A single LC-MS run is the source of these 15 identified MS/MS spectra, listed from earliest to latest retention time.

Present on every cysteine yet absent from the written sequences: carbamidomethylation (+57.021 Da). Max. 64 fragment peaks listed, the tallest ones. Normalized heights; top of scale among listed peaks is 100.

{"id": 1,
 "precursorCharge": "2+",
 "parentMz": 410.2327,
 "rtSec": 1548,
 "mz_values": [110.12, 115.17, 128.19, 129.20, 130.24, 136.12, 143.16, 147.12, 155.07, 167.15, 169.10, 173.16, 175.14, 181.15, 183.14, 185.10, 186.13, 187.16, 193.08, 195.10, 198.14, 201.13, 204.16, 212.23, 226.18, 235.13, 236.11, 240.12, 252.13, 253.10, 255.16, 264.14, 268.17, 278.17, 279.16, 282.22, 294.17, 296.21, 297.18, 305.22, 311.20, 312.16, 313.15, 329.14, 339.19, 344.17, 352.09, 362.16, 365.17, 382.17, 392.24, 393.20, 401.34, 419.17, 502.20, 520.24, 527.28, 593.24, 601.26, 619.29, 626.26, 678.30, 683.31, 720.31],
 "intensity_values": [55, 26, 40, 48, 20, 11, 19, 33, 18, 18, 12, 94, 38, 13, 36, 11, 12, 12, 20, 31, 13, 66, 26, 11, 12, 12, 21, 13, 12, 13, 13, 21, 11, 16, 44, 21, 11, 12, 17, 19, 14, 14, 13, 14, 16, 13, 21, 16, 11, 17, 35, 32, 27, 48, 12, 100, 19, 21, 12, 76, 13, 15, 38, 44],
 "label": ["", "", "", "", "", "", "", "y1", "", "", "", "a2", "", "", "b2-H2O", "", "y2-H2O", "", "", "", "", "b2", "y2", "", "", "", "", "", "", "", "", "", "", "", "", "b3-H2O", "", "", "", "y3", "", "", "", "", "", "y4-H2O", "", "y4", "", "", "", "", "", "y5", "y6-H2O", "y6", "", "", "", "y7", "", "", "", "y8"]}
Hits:
  VTVTGGTGK	almost certain
Modified residues: none | Chemical formula: C34H62N10O13 | Order not shown by the fragments: none

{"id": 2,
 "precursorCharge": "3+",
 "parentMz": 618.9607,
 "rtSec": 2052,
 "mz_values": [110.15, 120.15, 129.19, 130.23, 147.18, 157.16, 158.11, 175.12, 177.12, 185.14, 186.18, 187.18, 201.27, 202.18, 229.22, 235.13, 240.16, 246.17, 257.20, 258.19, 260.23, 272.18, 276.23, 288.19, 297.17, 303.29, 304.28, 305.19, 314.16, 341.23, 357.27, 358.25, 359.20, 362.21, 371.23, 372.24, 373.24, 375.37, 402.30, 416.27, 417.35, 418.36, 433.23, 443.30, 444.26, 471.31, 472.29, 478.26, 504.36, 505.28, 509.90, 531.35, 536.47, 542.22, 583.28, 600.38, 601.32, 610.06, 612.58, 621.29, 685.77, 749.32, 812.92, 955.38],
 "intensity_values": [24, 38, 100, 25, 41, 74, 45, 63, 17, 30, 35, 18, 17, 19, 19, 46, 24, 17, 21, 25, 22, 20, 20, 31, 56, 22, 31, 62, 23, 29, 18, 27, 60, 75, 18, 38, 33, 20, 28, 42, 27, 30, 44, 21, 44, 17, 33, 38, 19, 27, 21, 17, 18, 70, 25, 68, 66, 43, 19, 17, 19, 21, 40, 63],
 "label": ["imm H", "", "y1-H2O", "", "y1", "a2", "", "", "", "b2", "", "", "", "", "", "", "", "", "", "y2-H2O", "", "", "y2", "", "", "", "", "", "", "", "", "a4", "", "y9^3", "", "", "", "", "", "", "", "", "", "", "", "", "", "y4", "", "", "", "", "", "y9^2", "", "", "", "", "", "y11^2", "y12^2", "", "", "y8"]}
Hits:
  ALNSVEASQPHQDAMEK	almost certain
Modified residues: none | Chemical formula: C76H123N23O29S | Order not shown by the fragments: A1-L2, N3-V5, A7-S8, P10-D13, A14-M15

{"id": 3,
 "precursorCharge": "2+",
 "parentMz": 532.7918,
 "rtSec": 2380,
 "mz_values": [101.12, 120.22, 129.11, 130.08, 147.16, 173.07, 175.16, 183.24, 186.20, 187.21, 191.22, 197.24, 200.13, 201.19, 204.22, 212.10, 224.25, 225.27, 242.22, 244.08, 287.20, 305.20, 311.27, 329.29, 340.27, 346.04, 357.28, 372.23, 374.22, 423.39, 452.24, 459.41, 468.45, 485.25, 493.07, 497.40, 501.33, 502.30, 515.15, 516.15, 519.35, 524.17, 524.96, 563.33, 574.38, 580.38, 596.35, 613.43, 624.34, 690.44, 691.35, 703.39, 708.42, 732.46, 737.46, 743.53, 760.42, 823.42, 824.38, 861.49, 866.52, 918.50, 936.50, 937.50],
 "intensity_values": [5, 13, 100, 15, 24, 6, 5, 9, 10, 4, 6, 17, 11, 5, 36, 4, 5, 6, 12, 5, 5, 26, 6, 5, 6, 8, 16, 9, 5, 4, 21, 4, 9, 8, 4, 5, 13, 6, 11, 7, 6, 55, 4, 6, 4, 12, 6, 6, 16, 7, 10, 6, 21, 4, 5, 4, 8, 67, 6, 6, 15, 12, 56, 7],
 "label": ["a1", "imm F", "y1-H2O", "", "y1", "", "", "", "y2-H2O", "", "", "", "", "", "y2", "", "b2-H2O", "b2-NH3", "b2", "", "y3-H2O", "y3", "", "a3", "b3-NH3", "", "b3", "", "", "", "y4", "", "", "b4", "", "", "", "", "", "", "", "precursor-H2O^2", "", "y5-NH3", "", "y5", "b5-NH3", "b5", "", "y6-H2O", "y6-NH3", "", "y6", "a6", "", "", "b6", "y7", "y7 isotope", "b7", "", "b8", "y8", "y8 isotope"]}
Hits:
  KLDQQFTGK	almost certain
Modified residues: none | Chemical formula: C47H77N13O15 | Order not shown by the fragments: none

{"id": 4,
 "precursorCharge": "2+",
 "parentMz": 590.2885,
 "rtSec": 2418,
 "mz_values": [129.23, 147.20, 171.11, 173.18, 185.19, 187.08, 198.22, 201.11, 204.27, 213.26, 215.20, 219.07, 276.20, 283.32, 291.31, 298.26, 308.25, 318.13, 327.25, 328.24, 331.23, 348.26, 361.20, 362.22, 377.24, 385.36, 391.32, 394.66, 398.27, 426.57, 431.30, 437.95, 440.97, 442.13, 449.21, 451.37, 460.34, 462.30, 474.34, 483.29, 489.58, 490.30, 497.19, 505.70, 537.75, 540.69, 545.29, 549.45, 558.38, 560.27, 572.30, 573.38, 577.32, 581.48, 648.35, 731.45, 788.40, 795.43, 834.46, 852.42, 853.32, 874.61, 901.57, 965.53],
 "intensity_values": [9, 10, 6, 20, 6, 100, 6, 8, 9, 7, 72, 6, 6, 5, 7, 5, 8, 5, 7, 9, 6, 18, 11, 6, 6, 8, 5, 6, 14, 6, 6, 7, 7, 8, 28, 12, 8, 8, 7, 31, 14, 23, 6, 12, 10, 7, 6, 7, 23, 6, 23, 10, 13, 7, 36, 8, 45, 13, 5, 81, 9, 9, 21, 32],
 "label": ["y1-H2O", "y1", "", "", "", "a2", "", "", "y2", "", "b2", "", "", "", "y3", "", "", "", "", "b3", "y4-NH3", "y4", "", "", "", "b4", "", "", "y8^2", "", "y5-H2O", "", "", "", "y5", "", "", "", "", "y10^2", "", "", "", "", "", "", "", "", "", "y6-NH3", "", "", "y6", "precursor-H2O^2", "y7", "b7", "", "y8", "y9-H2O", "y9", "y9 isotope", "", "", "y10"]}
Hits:
  DVLGM[Oxidation]AQTGSGK	almost certain
Modified residues: oxidation on M5 | Chemical formula: C47H82N14O19S | Order not shown by the fragments: D1-V2

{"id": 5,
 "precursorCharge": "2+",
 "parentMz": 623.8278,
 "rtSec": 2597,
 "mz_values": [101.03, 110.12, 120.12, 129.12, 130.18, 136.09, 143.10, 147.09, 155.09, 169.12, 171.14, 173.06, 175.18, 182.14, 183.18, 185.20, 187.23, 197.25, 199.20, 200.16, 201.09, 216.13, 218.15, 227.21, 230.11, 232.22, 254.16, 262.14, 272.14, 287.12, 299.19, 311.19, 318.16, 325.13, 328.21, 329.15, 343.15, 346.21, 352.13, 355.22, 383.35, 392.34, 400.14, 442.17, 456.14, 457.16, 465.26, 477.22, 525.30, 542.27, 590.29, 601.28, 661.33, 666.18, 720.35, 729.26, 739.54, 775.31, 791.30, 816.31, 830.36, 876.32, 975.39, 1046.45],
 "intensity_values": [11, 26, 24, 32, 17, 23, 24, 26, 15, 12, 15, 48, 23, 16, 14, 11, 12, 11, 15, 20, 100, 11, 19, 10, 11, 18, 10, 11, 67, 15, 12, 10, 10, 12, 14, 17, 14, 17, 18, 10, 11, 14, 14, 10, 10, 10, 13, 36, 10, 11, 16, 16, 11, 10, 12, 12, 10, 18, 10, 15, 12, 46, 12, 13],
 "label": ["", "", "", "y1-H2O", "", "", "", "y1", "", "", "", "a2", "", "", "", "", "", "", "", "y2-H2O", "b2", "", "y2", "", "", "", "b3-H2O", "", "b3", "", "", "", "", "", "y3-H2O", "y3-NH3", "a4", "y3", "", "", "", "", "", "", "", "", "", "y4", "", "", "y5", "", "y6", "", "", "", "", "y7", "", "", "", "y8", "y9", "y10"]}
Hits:
  AEAVTNAIMQAK	almost certain
Modified residues: none | Chemical formula: C52H91N15O18S | Order not shown by the fragments: A1-E2

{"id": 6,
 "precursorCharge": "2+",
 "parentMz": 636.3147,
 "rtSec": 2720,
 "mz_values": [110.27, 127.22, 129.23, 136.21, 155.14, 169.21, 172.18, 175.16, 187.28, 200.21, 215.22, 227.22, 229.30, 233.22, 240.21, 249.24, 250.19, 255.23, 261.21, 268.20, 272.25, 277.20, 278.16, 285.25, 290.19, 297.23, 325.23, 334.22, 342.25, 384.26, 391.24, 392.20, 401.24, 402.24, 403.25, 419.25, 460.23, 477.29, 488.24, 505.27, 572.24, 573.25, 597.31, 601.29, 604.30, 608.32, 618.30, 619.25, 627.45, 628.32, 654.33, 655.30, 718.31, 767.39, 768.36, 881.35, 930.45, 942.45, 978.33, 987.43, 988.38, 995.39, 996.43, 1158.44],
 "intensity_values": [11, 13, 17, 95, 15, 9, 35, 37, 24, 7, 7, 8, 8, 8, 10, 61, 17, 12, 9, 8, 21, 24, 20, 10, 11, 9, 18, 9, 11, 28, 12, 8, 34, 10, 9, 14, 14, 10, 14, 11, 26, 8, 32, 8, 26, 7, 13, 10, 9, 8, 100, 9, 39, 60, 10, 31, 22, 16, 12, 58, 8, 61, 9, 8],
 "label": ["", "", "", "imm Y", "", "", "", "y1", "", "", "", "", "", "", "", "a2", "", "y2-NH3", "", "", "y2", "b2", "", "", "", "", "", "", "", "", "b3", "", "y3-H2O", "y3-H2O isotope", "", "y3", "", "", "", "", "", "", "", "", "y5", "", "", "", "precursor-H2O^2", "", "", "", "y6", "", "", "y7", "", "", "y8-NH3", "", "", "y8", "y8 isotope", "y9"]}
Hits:
  LYNYNGQFPR	almost certain
Modified residues: none | Chemical formula: C59H82N16O16 | Order not shown by the fragments: G6-Q7

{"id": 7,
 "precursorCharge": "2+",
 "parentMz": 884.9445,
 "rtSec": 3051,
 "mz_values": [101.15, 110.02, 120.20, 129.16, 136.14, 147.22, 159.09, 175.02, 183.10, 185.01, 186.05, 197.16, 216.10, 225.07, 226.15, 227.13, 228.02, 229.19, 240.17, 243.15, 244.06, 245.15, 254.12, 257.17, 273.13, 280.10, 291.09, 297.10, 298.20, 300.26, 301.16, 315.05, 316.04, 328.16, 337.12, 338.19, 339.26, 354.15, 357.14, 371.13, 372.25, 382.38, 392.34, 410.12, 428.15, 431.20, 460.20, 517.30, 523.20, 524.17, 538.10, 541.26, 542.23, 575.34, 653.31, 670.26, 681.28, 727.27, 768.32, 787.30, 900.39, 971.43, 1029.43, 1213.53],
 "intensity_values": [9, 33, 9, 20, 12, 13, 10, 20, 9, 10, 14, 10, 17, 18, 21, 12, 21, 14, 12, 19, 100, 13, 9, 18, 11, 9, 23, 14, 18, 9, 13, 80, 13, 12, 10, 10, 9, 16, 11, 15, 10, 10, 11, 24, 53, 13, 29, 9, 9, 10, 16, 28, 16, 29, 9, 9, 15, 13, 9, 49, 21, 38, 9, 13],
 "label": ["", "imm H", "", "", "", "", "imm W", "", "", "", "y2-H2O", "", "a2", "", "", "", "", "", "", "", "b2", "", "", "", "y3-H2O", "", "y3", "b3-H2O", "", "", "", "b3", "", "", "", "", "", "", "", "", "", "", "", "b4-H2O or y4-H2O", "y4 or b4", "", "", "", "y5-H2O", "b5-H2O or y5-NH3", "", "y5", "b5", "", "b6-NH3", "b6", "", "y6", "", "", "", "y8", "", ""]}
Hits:
  NEAINQQPFWLHSGK	almost certain
Modified residues: none | Chemical formula: C80H117N23O23 | Order not shown by the fragments: N1-E2, I4-N5, P8-F9, L11-H12, S13-K15

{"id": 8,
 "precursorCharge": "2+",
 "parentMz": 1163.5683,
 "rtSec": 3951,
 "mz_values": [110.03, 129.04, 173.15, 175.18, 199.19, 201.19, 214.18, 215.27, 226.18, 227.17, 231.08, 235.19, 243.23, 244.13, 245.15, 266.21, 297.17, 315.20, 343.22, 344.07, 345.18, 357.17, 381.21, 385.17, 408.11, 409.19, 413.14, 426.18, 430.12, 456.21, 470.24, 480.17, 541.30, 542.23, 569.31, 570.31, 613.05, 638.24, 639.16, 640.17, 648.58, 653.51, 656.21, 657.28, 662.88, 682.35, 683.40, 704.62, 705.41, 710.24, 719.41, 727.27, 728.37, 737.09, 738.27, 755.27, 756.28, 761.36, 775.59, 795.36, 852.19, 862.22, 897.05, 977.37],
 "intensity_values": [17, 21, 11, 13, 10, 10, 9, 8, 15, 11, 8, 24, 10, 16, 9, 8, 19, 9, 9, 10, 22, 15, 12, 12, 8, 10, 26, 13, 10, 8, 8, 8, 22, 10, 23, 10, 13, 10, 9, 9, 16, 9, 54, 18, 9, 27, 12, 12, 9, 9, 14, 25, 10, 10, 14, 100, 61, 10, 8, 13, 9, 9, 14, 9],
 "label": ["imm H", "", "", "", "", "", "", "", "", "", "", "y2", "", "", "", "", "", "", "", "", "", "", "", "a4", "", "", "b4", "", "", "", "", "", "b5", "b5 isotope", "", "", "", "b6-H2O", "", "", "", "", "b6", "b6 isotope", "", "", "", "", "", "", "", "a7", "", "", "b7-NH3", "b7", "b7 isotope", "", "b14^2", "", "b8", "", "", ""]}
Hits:
  SGMHQDVPKEDVIIENVTVSE	almost certain
Modified residues: none | Chemical formula: C98H160N26O37S | Order not shown by the fragments: S1-H4, K9-I14, E15-V19, S20-E21

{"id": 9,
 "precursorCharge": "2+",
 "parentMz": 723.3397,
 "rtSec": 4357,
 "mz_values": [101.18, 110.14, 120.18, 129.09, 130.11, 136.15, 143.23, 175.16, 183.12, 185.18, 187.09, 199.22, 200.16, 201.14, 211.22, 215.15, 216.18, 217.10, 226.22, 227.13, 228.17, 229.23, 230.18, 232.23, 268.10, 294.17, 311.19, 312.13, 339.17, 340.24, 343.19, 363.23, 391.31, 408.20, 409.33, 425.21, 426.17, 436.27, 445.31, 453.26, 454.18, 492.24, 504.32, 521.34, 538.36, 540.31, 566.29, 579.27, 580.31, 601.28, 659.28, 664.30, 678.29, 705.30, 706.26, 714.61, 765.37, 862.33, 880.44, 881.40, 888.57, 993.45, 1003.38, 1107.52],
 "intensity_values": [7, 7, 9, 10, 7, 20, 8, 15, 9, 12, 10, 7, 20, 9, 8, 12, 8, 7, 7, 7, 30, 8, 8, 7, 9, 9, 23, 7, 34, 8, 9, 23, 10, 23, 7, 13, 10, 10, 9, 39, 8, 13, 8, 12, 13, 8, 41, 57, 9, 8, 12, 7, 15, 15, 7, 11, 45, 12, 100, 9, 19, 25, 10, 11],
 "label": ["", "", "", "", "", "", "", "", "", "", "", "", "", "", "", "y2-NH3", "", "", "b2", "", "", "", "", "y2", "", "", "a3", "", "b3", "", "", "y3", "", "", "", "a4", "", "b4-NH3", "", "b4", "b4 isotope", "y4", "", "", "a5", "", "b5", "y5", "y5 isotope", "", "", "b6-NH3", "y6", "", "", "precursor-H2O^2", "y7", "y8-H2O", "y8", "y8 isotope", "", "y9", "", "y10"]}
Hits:
  [Gln->pyro-Glu]-QNLNIDSVSEMRG	almost certain
Modified residues: cyclisation to pyroglutamate on the N-terminus | Chemical formula: C58H96N18O23S | Order not shown by the fragments: Q1-N2, R12-G13

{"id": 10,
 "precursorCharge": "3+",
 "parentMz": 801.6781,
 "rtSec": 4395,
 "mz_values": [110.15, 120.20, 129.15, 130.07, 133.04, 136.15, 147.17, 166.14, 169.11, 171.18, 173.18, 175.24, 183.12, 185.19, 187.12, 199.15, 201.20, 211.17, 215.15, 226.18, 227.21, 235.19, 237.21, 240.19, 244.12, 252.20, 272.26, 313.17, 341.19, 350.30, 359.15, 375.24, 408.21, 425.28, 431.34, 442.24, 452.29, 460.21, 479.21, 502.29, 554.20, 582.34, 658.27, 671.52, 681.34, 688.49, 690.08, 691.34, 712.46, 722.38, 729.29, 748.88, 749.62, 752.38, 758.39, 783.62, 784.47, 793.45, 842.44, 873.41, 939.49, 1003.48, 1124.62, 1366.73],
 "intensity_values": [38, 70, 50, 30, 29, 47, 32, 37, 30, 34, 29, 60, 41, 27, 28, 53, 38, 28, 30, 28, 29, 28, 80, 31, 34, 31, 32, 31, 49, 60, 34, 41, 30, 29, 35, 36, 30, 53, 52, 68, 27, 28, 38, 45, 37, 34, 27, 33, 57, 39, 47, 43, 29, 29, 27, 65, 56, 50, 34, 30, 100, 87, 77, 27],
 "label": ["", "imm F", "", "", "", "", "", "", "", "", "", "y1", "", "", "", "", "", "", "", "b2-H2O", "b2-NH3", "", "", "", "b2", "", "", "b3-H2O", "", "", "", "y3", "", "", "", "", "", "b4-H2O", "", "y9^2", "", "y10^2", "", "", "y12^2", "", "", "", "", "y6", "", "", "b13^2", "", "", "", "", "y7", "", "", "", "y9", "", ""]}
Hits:
  ENSM[Oxidation]ACVSFPTCPLAM[Oxidation]AEAER	highly likely
Modified residues: oxidation on M4 and oxidation on M16 | Chemical formula: C97H155N27O36S4 | Order not shown by the fragments: E1-N2, S3-F9, P10-T11, M16-E18, A19-E20

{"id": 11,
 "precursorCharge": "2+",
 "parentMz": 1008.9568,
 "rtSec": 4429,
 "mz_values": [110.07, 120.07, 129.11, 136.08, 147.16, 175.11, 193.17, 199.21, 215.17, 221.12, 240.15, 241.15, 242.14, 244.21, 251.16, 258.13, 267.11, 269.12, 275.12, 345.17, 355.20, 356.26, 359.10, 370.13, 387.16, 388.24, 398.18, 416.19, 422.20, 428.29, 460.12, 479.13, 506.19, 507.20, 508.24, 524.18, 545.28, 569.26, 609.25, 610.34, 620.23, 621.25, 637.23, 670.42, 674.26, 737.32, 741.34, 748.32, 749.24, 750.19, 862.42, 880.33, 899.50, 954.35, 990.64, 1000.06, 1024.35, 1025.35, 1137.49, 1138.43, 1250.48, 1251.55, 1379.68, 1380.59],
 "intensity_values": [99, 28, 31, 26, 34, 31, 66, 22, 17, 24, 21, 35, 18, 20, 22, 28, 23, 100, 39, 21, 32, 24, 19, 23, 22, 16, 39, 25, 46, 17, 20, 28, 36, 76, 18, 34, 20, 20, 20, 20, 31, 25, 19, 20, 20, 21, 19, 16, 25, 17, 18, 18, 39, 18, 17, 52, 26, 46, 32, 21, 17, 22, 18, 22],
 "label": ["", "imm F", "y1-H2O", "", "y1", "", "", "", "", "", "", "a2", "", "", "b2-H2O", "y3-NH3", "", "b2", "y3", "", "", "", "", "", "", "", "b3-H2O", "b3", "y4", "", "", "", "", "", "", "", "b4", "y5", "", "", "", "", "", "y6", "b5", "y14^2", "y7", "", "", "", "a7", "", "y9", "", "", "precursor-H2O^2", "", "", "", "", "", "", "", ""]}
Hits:
  HMFEEESLDGTATFFGAK	almost certain
Modified residues: none | Chemical formula: C90H129N21O30S | Order not shown by the fragments: H1-M2, E6-D9, G10-T11, G16-A17

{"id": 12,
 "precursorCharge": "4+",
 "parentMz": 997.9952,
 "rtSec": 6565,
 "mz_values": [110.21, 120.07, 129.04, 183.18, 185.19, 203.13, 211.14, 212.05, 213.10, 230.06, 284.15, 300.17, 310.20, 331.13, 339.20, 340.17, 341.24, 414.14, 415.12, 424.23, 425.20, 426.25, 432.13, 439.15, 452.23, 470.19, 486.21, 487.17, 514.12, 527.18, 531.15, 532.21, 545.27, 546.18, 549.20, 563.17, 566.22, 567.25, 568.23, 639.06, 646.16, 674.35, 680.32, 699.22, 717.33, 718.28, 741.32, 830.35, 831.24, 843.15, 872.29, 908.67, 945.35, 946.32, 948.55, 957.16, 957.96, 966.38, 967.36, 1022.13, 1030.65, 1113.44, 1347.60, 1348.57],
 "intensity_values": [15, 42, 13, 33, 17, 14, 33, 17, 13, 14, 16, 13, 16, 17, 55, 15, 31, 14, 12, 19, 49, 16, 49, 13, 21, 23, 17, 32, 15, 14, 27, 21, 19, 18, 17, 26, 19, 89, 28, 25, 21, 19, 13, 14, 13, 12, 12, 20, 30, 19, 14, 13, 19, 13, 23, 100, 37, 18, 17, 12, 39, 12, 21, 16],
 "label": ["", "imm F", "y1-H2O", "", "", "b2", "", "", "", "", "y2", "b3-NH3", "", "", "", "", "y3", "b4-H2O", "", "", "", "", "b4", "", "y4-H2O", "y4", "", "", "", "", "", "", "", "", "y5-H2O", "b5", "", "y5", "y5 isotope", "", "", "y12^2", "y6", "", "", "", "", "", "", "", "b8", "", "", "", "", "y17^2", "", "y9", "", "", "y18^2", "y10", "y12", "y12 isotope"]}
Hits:
  TTNDMPIVDPNGFDALDLFPLQINPHFTNALPEGHK	highly likely
Modified residues: none | Chemical formula: C180H270N46O55S | Order not shown by the fragments: N3-D4, P6-V8, D9-L18, P20-N24, P25-H26, T28-A30, H35-K36

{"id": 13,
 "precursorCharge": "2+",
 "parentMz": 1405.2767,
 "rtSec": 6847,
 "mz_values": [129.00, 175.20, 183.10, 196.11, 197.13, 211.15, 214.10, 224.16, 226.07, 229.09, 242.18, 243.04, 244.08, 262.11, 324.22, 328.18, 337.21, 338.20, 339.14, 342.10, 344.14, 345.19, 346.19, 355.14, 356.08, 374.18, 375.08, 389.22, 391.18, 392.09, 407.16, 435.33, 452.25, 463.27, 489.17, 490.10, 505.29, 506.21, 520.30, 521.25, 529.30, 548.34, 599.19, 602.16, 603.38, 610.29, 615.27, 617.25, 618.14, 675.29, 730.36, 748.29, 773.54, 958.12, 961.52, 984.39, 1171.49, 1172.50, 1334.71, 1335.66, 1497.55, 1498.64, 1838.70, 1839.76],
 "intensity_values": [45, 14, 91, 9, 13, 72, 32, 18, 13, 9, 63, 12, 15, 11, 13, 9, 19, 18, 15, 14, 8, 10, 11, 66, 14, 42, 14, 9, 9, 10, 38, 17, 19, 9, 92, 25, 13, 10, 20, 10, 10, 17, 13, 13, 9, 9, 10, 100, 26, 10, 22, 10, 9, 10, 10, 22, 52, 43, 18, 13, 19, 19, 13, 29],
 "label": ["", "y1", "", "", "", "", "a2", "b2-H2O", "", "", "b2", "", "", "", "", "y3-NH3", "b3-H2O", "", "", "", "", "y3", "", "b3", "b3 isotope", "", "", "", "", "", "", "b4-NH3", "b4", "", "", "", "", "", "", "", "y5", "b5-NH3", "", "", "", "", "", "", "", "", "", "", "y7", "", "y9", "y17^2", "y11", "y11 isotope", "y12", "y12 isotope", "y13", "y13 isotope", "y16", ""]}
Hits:
  QLLPIYDKPMIYYPLSTLMLAGIR	almost certain
Modified residues: none | Chemical formula: C133H213N29O33S2 | Order not shown by the fragments: Q1-L2, I5-D7, P9-I11, P14-L15, S16-T17, L18-M19, L20-A21, G22-I23

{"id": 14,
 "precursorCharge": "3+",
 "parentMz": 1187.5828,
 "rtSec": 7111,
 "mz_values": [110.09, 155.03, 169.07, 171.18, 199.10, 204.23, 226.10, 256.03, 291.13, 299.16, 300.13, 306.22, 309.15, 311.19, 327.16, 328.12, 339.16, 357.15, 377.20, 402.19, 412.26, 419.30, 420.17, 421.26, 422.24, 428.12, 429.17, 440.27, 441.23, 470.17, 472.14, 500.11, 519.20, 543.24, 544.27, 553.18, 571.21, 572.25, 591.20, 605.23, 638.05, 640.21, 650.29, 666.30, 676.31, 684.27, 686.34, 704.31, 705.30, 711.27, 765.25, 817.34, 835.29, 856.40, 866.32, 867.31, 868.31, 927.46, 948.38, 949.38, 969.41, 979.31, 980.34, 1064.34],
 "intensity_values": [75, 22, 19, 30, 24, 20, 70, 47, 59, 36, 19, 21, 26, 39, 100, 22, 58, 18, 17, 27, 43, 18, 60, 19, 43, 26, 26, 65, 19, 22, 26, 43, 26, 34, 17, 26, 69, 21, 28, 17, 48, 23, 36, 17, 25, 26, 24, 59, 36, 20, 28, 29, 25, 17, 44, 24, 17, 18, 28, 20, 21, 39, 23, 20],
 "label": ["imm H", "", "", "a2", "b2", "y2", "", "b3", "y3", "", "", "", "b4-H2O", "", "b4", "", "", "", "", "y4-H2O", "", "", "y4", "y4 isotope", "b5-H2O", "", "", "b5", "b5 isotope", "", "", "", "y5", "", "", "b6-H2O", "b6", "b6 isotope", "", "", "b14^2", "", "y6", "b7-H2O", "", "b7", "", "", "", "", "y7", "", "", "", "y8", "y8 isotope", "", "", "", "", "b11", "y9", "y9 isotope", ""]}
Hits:
  TPGAIMLGGGNPAHIPAMQDYFQTLLTDMVESGK	highly likely
Modified residues: none | Chemical formula: C156H246N40O49S3 | Order not shown by the fragments: T1-P2, G8-N11, P12-H14, I15-L25, G33-K34

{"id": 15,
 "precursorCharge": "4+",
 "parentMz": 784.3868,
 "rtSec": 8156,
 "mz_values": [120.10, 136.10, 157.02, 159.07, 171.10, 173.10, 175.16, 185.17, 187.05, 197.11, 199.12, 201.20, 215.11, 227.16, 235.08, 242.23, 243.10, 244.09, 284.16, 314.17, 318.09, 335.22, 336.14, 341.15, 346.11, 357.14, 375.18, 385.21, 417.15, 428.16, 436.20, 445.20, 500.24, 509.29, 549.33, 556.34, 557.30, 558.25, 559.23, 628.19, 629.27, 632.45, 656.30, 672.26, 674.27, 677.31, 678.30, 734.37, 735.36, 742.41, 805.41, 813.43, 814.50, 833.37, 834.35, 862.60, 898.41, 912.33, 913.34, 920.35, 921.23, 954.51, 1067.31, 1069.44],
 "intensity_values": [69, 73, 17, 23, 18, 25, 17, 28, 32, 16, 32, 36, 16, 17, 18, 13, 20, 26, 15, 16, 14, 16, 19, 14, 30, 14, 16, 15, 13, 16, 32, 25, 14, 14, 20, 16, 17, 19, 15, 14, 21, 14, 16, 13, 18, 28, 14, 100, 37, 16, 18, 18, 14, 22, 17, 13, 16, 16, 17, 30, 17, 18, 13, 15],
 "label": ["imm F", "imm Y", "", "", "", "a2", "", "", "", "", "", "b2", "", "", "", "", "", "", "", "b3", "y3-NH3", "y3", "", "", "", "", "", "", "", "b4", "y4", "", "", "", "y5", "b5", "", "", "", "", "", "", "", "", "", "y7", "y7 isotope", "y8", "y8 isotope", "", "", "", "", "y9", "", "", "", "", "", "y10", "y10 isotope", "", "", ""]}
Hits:
  SLLNQNGDGYGGSLTYAIGEGFSVGGAITTSK	highly likely
Modified residues: none | Chemical formula: C136H212N36O49 | Order not shown by the fragments: S1-L2, N6-F22, G26-A27, T30-K32

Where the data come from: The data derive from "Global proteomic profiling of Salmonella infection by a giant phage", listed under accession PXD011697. Sample organism: Salmonella phage SPN3US. Recorded for this sample: material: cells; medium: M9CA medium with glucose. Proteins were cut into peptides with trypsin. MS/MS acquired on Orbitrap Fusion Lumos. Low-resolution MS/MS; allow 0.5 m/z on fragment masses.